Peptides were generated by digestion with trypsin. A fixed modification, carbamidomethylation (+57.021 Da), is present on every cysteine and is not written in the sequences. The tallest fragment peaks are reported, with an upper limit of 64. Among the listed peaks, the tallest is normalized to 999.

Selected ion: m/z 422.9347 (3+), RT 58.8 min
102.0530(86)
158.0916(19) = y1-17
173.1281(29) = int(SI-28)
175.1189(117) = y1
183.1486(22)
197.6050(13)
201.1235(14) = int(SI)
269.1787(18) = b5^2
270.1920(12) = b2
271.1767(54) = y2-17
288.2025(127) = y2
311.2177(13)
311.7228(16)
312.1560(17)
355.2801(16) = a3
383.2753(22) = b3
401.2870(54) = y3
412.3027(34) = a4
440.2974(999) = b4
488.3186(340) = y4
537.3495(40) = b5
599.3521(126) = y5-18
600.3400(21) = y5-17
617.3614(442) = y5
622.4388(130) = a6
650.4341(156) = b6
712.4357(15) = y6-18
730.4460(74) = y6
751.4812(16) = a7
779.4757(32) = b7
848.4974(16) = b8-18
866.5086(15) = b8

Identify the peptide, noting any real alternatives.
RLLGPIESILR
Probability correct: 0.99

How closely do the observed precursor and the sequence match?
theoretical_mz=422.9346; error=+0.2 ppm.